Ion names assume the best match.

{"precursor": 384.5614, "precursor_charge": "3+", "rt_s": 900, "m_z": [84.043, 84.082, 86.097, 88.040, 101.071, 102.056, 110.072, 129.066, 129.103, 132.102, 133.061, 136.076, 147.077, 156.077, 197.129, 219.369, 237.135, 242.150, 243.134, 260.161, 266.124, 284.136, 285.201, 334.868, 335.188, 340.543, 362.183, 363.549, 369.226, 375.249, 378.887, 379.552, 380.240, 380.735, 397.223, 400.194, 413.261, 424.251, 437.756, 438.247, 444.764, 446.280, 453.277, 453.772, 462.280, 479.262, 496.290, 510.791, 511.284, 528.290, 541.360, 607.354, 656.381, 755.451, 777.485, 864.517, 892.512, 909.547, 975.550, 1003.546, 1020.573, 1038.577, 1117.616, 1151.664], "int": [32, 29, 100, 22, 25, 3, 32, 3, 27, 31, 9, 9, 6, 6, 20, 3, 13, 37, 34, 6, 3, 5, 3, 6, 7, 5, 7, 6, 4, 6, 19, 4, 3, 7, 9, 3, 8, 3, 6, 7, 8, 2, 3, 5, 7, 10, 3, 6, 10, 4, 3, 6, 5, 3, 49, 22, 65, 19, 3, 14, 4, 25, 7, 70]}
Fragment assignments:
m/z 132.102: y1 +L
m/z 260.161: y2 +Q
m/z 397.223: y3 +H
m/z 496.290: y4 +V
m/z 400.194: b3 +DQR
m/z 528.290: b4 +K
m/z 656.381: b5 +K
m/z 755.451: b6 +V
m/z 892.512: b7 +H
m/z 1020.573: b8 +Q
m/z 510.791: b8²⁺
m/z 242.150: y2-H2O
m/z 243.134: y2-NH3
m/z 479.262: y4-NH3
m/z 607.354: y5-NH3
m/z 446.280: y7-NH3²⁺
m/z 369.226: b6-H2O²⁺
m/z 437.756: b7-H2O²⁺
m/z 438.247: b7-NH3²⁺
m/z 1003.546: b8-NH3
m/z 88.040: a1
m/z 864.517: a7
m/z 378.887: precursor-NH3³⁺
m/z 1151.664: precursor
m/z 237.135: int. VH
m/z 266.124: int. HQ
m/z 413.261: int. QRK
m/z 541.360: int. QRKK
m/z 84.082: K-NH3 immonium
m/z 86.097: L/I immonium
m/z 101.071: Q immonium
m/z 110.072: H immonium
Leading candidate: DQRKKVHQL - confident, 99%
Mods: none; Monoisotopic mass: 1150.6571 Da; Intensity explained: 66%; Species: Homo sapiens

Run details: Material from Homo sapiens was analysed. Sample conditions: extract: MHC class I immunoprecipitated peptides. Which protease was used? None; the peptides were measured undigested. Acquired on orbitrap.